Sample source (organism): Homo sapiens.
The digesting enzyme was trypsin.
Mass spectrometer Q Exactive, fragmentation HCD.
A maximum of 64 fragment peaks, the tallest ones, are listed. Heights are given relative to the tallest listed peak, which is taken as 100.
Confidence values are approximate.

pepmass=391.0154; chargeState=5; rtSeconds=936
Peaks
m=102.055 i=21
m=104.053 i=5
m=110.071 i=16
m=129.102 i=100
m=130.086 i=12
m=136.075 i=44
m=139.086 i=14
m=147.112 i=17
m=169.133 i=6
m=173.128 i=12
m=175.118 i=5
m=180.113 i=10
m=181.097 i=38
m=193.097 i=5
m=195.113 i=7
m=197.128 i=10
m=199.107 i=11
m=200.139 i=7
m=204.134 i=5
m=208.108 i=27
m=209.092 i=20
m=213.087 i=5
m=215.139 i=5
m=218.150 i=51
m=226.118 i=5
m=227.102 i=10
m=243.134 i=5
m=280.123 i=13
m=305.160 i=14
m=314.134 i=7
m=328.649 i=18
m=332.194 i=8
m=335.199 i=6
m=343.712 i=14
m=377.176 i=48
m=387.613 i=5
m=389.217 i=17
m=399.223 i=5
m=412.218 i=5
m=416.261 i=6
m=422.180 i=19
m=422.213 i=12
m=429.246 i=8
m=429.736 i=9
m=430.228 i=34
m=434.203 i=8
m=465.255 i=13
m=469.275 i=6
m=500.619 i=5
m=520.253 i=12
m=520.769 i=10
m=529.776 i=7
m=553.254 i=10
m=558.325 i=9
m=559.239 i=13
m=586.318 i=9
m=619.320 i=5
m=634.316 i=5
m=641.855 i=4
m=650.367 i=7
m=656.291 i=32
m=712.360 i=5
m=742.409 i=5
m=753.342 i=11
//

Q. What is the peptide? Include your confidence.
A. QPPESLKLEAGDKKPDAK - 99%

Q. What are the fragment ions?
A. 102.06 imm. E, 129.10 y1-H2O, 130.09 y1-NH3, 147.11 y1, 200.14 y2-H2O, 208.11 b2-H2O, 209.09 b2-NH3, 218.15 y2, 226.12 b2, 305.16 b3-H2O, 314.13 PES internal, 335.20 y6-NH3++, 343.71 y6++, 387.61 precursor-NH3^5, 412.22 y4-H2O, 429.25 GDKK internal, 429.74 y8++, 430.23 y4, 434.20 b4-H2O, 465.26 y9++, 469.28 DKKP internal, 500.62 y14+++, 520.77 y10-H2O++, 529.78 y10++, 558.33 y5, 586.32 y11++, 634.32 b6-H2O, 641.86 y12-NH3++, 650.37 y12++

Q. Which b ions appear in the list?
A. b2.

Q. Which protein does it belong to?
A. NADH dehydrogenase [ubiquinone] iron-sulfur protein 3, mitochondrial (NDUFS3, O75489), residues 247 to 264.

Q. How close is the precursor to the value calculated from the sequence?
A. From the calculated m/z, 391.0157, an error of -0.8 ppm follows.